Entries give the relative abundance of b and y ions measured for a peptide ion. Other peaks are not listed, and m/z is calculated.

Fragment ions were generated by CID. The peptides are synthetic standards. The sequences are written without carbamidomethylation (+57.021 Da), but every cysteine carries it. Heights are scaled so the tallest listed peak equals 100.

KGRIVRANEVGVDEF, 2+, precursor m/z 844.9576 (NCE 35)
448.283 2 b8++
512.804 5 b9++
554.377 2 b5
562.338 2 b10++
590.849 2 b11++
617.807 1 y11++
640.383 4 b12++
697.897 100 b13++
710.478 1 b6
752.399 3 y13++
762.418 16 b14++
781.516 7 b7
1024.601 1 b9
1347.690 2 y12

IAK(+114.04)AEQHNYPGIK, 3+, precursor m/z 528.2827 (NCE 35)
185.128 4 b2
314.177 1 b5++
414.271 12 y4
427.266 13 b3
446.735 4 b7++
478.751 6 y8++
498.303 2 b4
503.757 4 b8++
543.272 2 y9++
577.334 3 y5
578.791 30 y10++
585.289 2 b9++
627.346 9 b5
662.326 3 b11++
691.377 14 y6
699.860 100 y11++
718.868 5 b12++
735.378 46 y12++
755.405 1 b6
828.436 2 y7

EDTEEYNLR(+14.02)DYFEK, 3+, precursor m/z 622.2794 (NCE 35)
245.077 1 b2
276.155 1 y2
423.224 2 y3
436.219 7 y6++
492.761 8 y7++
549.783 33 y8++
582.762 1 b9++
586.287 30 y4
604.210 69 b5
631.314 98 y9++
640.276 2 b10++
695.836 100 y10++
701.314 6 y5
721.807 1 b11++
760.357 21 y11++
810.881 20 y12++
868.394 2 y13++

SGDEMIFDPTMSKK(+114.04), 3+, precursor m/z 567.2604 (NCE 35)
195.129 1 y2++
260.088 14 b3
261.156 13 y1
304.165 7 y4++
354.689 6 y5++
389.251 58 y2
403.215 84 y6++
460.729 47 y7++
476.283 29 y3
520.171 52 b5
534.263 49 y8++
590.805 34 y9++
607.323 32 y4
633.255 100 b6
656.325 24 y10++
708.371 17 y5
720.847 57 y11++
778.360 27 y12++
780.323 19 b7
805.424 19 y6
806.871 14 y13++
895.350 26 b8
920.451 9 y7
1067.519 1 y8
1093.451 4 b10

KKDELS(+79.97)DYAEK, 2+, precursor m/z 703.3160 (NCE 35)
257.197 8 b2
276.155 4 y2
347.193 7 y3
372.224 13 b3
448.692 1 b7++
501.267 8 b4
510.256 83 y4
517.708 3 y8++
530.223 5 b8++
565.742 3 b9++
575.221 5 y9++
614.351 38 b5
625.283 32 y5
630.263 11 b10++
639.268 100 y10++
781.349 7 b6
792.281 16 y6
896.376 20 b7
905.365 5 y7
1034.408 3 y8
1059.439 6 b8
1130.477 10 b9
1149.435 13 y9
1259.519 15 b10
1277.530 10 y10

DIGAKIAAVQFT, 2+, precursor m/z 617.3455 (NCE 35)
229.118 5 b2
267.134 18 y2
286.140 4 b3
299.682 3 b6++
357.177 7 b4
370.719 2 b8++
395.193 40 y3
420.253 4 b9++
439.261 2 y8++
474.779 3 y9++
484.282 25 b10++
485.272 14 b5
494.261 18 y4
503.290 7 y10++
557.816 100 b11++
559.832 26 y11++
565.298 36 y5
598.356 24 b6
636.335 7 y6
669.393 39 b7
740.430 27 b8
749.419 12 y7
839.499 95 b9
877.514 8 y8
948.551 2 y9
967.557 56 b10
1005.573 12 y10
1114.625 5 b11

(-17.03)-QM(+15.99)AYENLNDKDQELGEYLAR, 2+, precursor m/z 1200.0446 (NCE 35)
359.240 4 y3
493.175 8 b4
522.303 32 y4
603.758 2 b10++
622.218 5 b5
651.346 8 y5
661.272 5 b11++
708.367 58 y6
736.261 4 b6
775.876 5 y13++
821.452 53 y7
832.418 10 y14++
849.345 31 b7
889.439 76 y15++
939.397 2 b16++
950.494 27 y8
953.961 19 y16++
963.388 2 b8
1035.492 19 y17++
1071.011 9 y18++
1078.415 100 b9
1112.989 2 b19++
1144.529 2 y19++
1193.580 6 y10
1321.675 98 y11
1436.702 28 y12
1449.595 6 b12
1550.745 38 y13
1578.638 7 b13
1663.829 11 y14
1691.722 2 b14
1777.871 7 y15
1877.786 3 b16
1906.914 2 y16

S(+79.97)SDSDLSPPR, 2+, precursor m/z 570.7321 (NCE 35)
175.119 3 y1
255.038 2 b2
272.172 5 y2
342.687 1 y6++
369.224 100 y3
370.065 16 b3
443.717 1 y8++
456.257 40 y4
457.097 22 b4
487.233 1 y9++
684.367 4 y6
685.208 8 b6
771.400 5 y7
772.240 26 b7
886.427 1 y8